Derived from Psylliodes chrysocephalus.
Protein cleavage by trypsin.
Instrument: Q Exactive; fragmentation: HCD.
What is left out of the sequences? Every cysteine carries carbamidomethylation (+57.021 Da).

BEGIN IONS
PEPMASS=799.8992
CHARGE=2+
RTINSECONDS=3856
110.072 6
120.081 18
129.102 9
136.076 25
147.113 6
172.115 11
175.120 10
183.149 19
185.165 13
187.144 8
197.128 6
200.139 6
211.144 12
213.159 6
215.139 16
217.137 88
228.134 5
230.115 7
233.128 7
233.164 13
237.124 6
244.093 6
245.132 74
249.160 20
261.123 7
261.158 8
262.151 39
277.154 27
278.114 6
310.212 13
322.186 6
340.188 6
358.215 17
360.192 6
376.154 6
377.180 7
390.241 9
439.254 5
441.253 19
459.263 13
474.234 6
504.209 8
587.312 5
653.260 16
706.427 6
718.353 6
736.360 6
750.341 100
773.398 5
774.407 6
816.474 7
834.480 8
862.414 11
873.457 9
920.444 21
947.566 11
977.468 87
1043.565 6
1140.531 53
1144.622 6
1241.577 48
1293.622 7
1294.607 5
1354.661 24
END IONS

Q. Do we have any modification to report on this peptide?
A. No, none.

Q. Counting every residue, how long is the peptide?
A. The peptide is 14 residues long.

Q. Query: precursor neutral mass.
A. Result 1597.784 Da; calc: (m/z − 1.00728) × 2.

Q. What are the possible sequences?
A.
  MILTYGGIPFEDSR 99%

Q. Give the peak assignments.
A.
m/z 120.08: imm(F)
m/z 136.08: imm(Y)
m/z 175.12: y1
m/z 183.15: int(IP-CO)
m/z 187.14: int(LT-CO)
m/z 197.13: int(LT-H2O)
m/z 211.14: int(IP)
m/z 215.14: int(LT)
m/z 217.14: a2
m/z 228.13: int(GGI)
m/z 245.13: b2
m/z 262.15: y2
m/z 278.11: int(YGG)
m/z 358.22: b3
m/z 377.18: y3
m/z 441.25: b4-H2O
m/z 459.26: b4
m/z 718.35: b7-H2O
m/z 750.34: y6
m/z 920.44: y8
m/z 977.47: y9
m/z 1140.53: y10
m/z 1241.58: y11
m/z 1354.66: y12